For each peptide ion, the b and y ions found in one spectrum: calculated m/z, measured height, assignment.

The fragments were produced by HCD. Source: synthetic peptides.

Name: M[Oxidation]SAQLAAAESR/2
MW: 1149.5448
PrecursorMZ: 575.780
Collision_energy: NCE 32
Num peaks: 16
175.119 5 y1
235.075 66 b2
262.151 26 y2
306.112 35 b3
391.194 10 y3
434.170 21 b4
462.231 24 y4
533.268 52 y5
547.254 8 b5
604.305 100 y6
618.292 3 b6
689.329 1 b7
717.389 66 y7
845.448 50 y8
916.485 30 y9
1003.517 12 y10

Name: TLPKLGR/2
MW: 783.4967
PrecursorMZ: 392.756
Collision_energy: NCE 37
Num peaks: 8
175.119 21 y1
215.139 5 b2
232.140 9 y2
237.163 3 y4^2
285.690 27 y5^2
345.224 45 y3
473.319 47 y4
570.372 100 y5

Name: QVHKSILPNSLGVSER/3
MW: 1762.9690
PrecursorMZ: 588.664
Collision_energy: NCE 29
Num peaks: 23
175.119 6 y1
228.134 4 b2
330.687 3 y6^2
365.193 6 b3
391.194 13 y3
403.748 4 b7^2
452.274 2 b8^2
479.751 51 y9^2
490.262 12 y4
493.288 2 b4
536.293 6 y10^2
547.283 100 y5
552.812 6 b10^2
609.354 2 b11^2
660.367 24 y6
693.404 6 b6
700.399 4 y13^2
747.400 33 y7
768.928 12 y14^2
806.488 14 b7
861.442 23 y8
958.495 43 y9
1271.695 3 y12

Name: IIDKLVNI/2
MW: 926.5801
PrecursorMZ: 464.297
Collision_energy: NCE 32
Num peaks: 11
132.102 55 y1
227.175 23 b2
246.145 28 y2
345.213 14 y3
398.750 12 b7^2
470.297 37 b4
583.381 24 b5
682.450 22 b6
701.419 100 y6
796.493 14 b7
814.503 30 y7

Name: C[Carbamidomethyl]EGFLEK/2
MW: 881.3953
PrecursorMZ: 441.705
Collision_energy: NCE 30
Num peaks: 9
147.113 40 y1
276.155 37 y2
290.081 25 b2
347.102 21 b3
389.239 32 y3
494.170 11 b4
536.308 12 y4
593.329 100 y5
722.372 33 y6

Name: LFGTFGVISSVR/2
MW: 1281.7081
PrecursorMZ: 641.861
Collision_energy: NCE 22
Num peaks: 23
175.119 6 y1
261.160 50 b2
274.187 2 y2
318.181 16 b3
361.219 14 y3
419.229 31 b4
432.751 5 y8^2
448.251 32 y4
483.274 2 y9^2
511.785 8 y10^2
561.336 62 y5
566.297 16 b5
585.319 22 y11^2
623.319 3 b6
660.404 17 y6
717.425 95 y7
722.387 16 b7
835.471 9 b8
864.494 65 y8
922.503 4 b9
965.541 16 y9
1022.563 100 y10
1169.631 5 y11

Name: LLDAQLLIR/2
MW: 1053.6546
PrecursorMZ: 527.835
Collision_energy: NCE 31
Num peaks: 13
175.119 5 y1
227.175 13 b2
288.203 4 y2
342.202 7 b3
401.287 6 y3
413.239 1 b4
514.371 10 y4
541.298 3 b5
642.430 12 y5
654.382 2 b6
713.467 21 y6
828.494 100 y7
941.578 15 y8

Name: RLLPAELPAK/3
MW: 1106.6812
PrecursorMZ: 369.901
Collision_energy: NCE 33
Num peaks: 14
147.113 29 y1
158.105 3 y3^2
218.150 24 y2
240.668 1 b4^2
270.192 31 b2
315.203 73 y3
363.213 3 y7^2
383.277 100 b3
428.287 13 y4
551.366 20 b5
557.329 7 y5
628.366 10 y6
680.409 27 b6
725.419 4 y7

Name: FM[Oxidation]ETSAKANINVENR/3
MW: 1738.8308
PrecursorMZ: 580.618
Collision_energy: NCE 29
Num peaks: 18
175.119 9 y1
289.162 12 y2
295.111 26 b2
418.204 15 y3
424.154 3 b3
517.273 19 y4
529.291 14 y9^2
564.810 9 y10^2
608.326 25 y11^2
631.316 46 y5
658.849 42 y12^2
723.371 100 y13^2
744.400 16 y6
796.888 22 y14^2
858.443 26 y7
929.480 35 y8
996.445 3 b9
1057.575 7 y9

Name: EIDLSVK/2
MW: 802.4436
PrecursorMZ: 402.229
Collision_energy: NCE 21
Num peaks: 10
147.113 21 y1
243.134 4 b2
246.181 13 y2
281.166 4 y5^2
333.213 84 y3
337.708 2 y6^2
446.297 25 y4
561.324 100 y5
657.345 2 b6
674.408 2 y6

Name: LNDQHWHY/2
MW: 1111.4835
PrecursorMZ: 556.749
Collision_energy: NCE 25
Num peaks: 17
182.081 46 y1
228.134 32 b2
319.140 25 y2
343.161 20 b3
385.672 6 y5^2
443.186 24 y6^2
466.212 65 b7^2
471.220 7 b4
500.207 100 y7^2
505.219 32 y3
608.279 21 b5
642.278 27 y4
770.337 19 y5
794.358 14 b6
885.364 70 y6
931.417 19 b7
999.407 34 y7

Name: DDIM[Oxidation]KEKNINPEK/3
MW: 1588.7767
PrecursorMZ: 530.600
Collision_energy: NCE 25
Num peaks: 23
147.113 41 y1
187.108 2 y3^2
231.061 30 b2
344.145 13 b3
357.693 10 y6^2
373.208 26 y3
421.740 11 y7^2
438.710 8 b7^2
486.261 8 y8^2
487.251 29 y4
491.181 12 b4
495.732 14 b8^2
550.309 21 y9^2
552.274 9 b9^2
600.335 18 y5
609.295 22 b10^2
623.827 66 y10^2
680.369 100 y11^2
714.378 24 y6
722.343 47 b12^2
737.882 6 y12^2
748.318 8 b6
876.413 8 b7

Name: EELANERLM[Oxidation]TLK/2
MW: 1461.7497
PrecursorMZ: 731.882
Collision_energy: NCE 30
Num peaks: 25
147.113 77 y1
259.092 100 b2
260.197 42 y2
361.245 29 y3
372.177 29 b3
443.214 6 b4
508.280 10 y4
510.779 6 y8^2
546.298 16 y9^2
551.763 10 b9^2
602.287 13 b10^2
602.840 90 y10^2
621.364 6 y5
658.829 10 b11^2
667.361 39 y11^2
777.465 16 y6
842.400 6 b7
906.508 10 y7
955.484 13 b8
1020.551 32 y8
1091.588 39 y9
1102.520 19 b9
1203.567 23 b10
1204.672 19 y10
1316.651 32 b11